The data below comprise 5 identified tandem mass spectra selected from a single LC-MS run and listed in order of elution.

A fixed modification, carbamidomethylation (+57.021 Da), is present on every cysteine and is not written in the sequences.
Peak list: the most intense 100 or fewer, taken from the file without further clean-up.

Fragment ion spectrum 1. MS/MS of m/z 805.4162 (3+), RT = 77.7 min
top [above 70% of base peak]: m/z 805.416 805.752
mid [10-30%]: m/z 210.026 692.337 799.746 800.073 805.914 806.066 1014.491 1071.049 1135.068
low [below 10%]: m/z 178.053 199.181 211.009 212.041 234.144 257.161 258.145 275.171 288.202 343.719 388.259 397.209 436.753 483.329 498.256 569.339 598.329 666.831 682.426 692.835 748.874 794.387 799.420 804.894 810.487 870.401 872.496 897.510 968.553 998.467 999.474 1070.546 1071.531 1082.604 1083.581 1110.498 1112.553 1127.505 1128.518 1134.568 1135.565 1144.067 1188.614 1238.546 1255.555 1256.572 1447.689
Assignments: 257.16 y2-H2O, 258.15 y2-NH3, 275.17 y2, 343.72 y6²⁺, 388.26 y3, 436.75 y8²⁺, 569.34 b5, 666.83 y13²⁺, 682.43 b6, 794.39 y16-NH3²⁺, 799.42 prec-H2O³⁺, 799.75 prec-NH3³⁺, 800.07 prec-NH3³⁺ 13C, 805.42 prec³⁺, 805.75 prec³⁺ 13C, 810.49 b7, 872.50 y8, 897.51 b8, 968.55 b9, 1070.55 b21²⁺, 1071.05 b21²⁺ 13C, 1082.60 b10, 1134.57 b22²⁺, 1135.07 b22²⁺ 13C, 1135.57 b22²⁺ 13C2, 1188.61 y11
Potential peptides:
  IRDLALQSANGSNSDADRAALQK, near certain, 99%

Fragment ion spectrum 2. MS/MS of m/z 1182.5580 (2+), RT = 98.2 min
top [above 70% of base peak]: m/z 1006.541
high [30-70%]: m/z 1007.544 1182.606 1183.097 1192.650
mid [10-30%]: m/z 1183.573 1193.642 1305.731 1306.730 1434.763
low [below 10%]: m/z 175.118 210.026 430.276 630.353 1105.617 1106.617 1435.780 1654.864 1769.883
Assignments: 175.12 y1, 430.28 y4, 630.35 y6, 1006.54 y10, 1007.54 y10 13C, 1105.62 y11, 1106.62 y11 13C, 1192.65 y12, 1305.73 y13, 1306.73 y13 13C, 1434.76 y14, 1654.86 y16, 1769.88 y17
Potential peptides:
  SGYTGEDGYEISVPAAHAEALAR, very likely, 90%

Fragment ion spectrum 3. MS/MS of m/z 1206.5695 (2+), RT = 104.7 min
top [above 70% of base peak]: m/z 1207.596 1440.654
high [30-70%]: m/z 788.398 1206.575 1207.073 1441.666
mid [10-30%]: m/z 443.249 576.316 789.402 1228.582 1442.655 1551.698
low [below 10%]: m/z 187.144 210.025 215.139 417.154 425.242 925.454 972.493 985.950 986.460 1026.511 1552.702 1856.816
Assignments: 187.14 a2, 215.14 b2, 417.15 CQQ internal, 425.24 b4-H2O, 443.25 b4, 576.32 y5, 788.40 y7, 789.40 y7 13C, 925.45 y8, 972.49 b8, 1026.51 y9, 1206.58 prec²⁺, 1207.07 prec²⁺ 13C, 1228.58 y11, 1440.65 y13, 1441.67 y13 13C, 1551.70 y14-NH3, 1552.70 y14-NH3 13C, 1856.82 y16
Potential peptides:
  TLLDLCQQPDAMTHPDGMQIK, very likely, 90%

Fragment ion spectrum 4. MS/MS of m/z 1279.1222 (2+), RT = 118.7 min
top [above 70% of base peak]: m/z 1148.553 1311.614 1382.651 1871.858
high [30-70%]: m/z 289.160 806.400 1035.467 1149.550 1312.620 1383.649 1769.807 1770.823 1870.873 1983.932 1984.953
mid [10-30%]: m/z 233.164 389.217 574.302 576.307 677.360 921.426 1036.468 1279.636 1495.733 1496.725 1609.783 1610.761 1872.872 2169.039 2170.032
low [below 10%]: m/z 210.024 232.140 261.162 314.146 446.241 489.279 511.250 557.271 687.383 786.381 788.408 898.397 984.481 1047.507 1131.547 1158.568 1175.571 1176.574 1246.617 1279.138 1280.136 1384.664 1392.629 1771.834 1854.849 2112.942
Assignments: 232.14 y2, 233.16 a2, 261.16 b2, 289.16 y3, 314.15 QGQ internal, 389.22 b3, 446.24 b4, 489.28 y5, 557.27 b5-NH3, 574.30 b5, 576.31 y6, 677.36 y7, 687.38 b6, 806.40 y8, 921.43 y9, 1035.47 y10, 1036.47 y10 13C, 1047.51 y19-H2O²⁺, 1148.55 y11, 1149.55 y11 13C, 1158.57 b10-NH3, 1175.57 b10, 1176.57 b10 13C, 1246.62 b11, 1311.61 y12, 1312.62 y12 13C, 1382.65 y13, 1383.65 y13 13C, 1384.66 y13 13C2, 1495.73 y14, 1496.73 y14 13C, 1609.78 y15, 1769.81 y16, 1770.82 y16 13C, 1771.83 y16 13C2, 1870.87 y17, 1983.93 y18, 2169.04 y20, 2170.03 y20 13C
Potential peptides:
  FLQGQLTCNLAYLNDETSSLGGR, near certain, 99%

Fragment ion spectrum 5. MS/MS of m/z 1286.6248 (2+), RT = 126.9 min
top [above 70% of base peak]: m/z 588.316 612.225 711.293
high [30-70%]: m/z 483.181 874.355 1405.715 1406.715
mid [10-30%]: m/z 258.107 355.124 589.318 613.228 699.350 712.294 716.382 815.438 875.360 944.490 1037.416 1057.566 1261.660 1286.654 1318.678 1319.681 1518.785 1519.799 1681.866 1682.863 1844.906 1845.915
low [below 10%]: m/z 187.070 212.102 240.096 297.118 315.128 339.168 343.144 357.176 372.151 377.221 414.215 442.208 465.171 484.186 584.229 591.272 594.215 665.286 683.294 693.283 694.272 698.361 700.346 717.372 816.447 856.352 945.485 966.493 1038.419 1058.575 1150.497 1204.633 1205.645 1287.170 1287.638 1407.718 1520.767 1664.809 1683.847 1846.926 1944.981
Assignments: 187.07 GE internal, 212.10 PN internal, 240.10 EQ-H2O internal, 258.11 EQ internal, 297.12 GEQ-H2O internal, 315.13 GEQ internal, 339.17 QEV-H2O internal, 343.14 PNM internal, 355.12 b4-NH3, 357.18 QEV internal, 372.15 b4, 377.22 y3, 442.21 PNMV internal, 483.18 b5-NH3, 484.19 b5-NH3 13C, 588.32 y5, 589.32 y5 13C, 612.23 b6-NH3, 613.23 b6-NH3 13C, 699.35 y6-NH3, 700.35 y6-NH3 13C, 711.29 b7-NH3, 712.29 b7-NH3 13C, 716.38 y6, 815.44 y7, 816.45 y7 13C, 874.36 b8-NH3, 875.36 b8-NH3 13C, 944.49 y8, 945.49 y8 13C, 1037.42 b9-NH3, 1038.42 b9-NH3 13C, 1057.57 y9, 1058.58 y9 13C, 1150.50 b10-NH3, 1204.63 y10, 1205.65 y10 13C, 1261.66 y11, 1318.68 y12, 1319.68 y12 13C, 1405.72 y13, 1406.72 y13 13C, 1407.72 y13 13C2, 1518.79 y14, 1519.80 y14 13C, 1664.81 y15-NH3, 1681.87 y15, 1682.86 y15 13C, 1844.91 y16, 1845.92 y16 13C, 1846.93 y16 13C2
Potential peptides:
  QGGEQEVYYISGGFLEVQPNMVK, near certain, 98%

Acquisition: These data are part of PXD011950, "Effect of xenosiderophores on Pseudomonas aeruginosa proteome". The sample derives from Pseudomonas aeruginosa PAO1. Conditions of this sample: strain: PAO1; material: cell lysate; medium: iron-starvation medium. The proteins were cleaved with trypsin. Data acquired on Q Exactive.